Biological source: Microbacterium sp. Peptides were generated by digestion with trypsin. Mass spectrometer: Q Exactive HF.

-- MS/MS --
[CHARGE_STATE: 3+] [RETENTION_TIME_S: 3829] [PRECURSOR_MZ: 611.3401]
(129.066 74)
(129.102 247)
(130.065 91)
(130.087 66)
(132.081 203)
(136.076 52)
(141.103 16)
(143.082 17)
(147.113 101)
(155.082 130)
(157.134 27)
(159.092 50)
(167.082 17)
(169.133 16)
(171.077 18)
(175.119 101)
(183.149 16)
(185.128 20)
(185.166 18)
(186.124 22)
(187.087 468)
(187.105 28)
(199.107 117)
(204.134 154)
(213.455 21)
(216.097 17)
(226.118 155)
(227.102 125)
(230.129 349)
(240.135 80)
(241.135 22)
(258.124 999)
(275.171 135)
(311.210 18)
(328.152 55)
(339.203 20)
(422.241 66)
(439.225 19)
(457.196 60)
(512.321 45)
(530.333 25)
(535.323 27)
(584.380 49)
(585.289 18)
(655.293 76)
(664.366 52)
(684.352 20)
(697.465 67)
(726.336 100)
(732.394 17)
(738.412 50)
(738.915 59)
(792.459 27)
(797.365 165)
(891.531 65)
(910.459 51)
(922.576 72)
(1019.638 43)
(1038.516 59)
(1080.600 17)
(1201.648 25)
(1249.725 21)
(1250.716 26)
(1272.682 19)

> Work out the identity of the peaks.
129.07 -> internal-AG | 129.10 -> y1-H2O+ | 130.09 -> y1-NH3+ | 147.11 -> y1+ | 159.09 -> imm. W | 186.12 -> y2-H2O+ | 187.11 -> y2-NH3+ | 199.11 -> internal-PE-CO | 204.13 -> y2+ | 227.10 -> internal-PE | 230.13 -> a2+ | 258.12 -> b2+ | 275.17 -> y3+ | 328.15 -> internal-PET | 422.24 -> y4+ | 457.20 -> internal-PETE | 535.32 -> y5+ | 585.29 -> internal-PETEK | 664.37 -> y6+ | 738.41 -> y13++ | 738.92 -> y13++ 13C | 792.46 -> y7+ | 891.53 -> y8+ | 1019.64 -> y9+ | 1249.73 -> y11+

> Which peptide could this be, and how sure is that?
AWVPETEKVKELFAGK (confident)
Likely also present: KVSVIGLPGALAASEYEK (3+, m/z 611.34): 584.38 -> b6+ | 655.29 -> y5+ | 697.47 -> b7+ | 726.34 -> y6+ | 797.37 -> y7+ | 922.58 -> b10+ | 1038.52 -> y10+